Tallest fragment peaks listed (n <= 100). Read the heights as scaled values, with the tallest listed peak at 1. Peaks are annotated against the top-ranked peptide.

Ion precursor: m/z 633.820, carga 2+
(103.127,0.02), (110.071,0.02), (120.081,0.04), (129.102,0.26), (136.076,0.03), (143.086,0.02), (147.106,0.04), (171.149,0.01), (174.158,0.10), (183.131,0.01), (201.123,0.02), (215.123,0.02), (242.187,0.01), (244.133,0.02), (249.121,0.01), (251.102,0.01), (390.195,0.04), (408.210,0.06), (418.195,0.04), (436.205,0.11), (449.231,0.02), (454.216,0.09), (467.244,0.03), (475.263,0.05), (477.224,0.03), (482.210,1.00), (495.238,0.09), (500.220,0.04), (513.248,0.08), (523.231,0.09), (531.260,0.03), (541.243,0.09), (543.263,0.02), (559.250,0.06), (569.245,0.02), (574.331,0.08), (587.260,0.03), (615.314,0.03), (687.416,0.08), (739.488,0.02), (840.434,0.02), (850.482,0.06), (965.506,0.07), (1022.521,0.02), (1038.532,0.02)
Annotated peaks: {"475.263": "y(4)", "574.331": "y(5) +V", "687.416": "y(6) +L", "850.482": "y(7) +Y", "965.506": "y(8) +D", "136.076": "imm(Y)"}
Peptide: SDVDYLVSNVR
Posterior probability: 90%
Molecular formula: C54H87N15O20
Bonds covered: 5 of 10
Neutral mass: 1265.625 Da

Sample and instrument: Proteolytic enzyme: trypsin.